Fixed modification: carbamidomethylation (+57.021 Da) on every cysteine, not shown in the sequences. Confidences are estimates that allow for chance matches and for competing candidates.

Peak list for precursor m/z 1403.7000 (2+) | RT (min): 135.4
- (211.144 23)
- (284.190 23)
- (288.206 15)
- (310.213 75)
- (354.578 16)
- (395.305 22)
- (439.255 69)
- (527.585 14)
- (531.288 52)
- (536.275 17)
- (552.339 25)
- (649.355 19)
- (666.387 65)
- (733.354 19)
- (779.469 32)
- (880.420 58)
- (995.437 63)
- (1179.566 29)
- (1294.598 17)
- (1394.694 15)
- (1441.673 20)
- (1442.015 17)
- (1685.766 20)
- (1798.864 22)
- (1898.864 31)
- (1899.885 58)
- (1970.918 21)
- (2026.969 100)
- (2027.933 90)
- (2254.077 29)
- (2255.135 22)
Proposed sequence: IPVIENLGATLDQFDAIDFSDNEIR isolated at M+1 (good)
Modified residues: none; Molecular formula: C124H193N31O43; Calculated mass: 2804.3869 Da; Share of listed intensity explained: 69%; Cleavages seen: 14 of 24; Protein: U2 small nuclear ribonucleoprotein A' (SNRPA1, P09661); Protein positions: 31-55; Measured neutral mass: 2805.385 Da (M+1 peak)
Peaks accounted for: 288.21 (y(2)), 531.29 (y(4)), 733.35 (y(6)), 880.42 (y(7)), 995.44 (y(8)), 1179.57 (y(10)), 1294.60 (y(11)), 1441.67 (y(12)), 1898.86 (y(16)), 2026.97 (y(18)), 2254.08 (y(20)), 211.14 (b(2)), 310.21 (b(3)), 552.34 (b(5)), 666.39 (b(6)), 779.47 (b(7)), 649.36 (b(6)-NH3), 1394.69 (p-NH3^2), 439.26 (PVIE internal)

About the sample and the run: Sample from Homo sapiens. Experimental condition: material: cord blood-derived erythroid cells; fraction: SCX fraction 3; method: Q Exactive, label-free. Enzyme used for proteolysis: trypsin. The fragmentation method was HCD.